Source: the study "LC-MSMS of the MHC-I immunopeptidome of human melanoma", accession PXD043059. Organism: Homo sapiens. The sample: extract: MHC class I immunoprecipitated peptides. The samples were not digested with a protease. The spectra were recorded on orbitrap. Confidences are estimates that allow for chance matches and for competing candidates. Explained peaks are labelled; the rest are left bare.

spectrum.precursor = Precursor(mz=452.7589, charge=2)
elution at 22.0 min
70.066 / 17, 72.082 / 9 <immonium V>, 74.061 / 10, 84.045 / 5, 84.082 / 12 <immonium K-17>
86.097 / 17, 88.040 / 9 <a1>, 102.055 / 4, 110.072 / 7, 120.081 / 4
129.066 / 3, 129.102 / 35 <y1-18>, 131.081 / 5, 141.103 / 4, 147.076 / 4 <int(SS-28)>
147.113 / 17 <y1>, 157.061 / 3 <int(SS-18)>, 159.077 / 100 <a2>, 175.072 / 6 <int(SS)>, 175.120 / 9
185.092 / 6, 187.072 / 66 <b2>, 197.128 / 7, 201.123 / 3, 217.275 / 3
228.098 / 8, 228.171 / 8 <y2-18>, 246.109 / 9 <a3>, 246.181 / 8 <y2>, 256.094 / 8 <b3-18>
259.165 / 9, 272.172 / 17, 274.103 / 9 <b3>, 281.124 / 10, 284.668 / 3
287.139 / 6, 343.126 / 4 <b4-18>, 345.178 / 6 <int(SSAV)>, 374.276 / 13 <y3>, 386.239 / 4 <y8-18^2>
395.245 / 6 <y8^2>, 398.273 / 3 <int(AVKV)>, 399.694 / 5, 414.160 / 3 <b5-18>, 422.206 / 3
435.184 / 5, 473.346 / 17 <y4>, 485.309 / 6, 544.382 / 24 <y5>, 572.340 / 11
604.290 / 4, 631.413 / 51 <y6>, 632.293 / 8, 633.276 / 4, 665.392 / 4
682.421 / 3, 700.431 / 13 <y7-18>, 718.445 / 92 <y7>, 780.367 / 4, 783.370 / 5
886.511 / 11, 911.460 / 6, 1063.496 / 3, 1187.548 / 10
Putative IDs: {"DASSAVKVK": "99%"}
Modified residues: none; Precursor mass error: +0.8 ppm; Explained intensity: 68%; Stretches of unproven order: none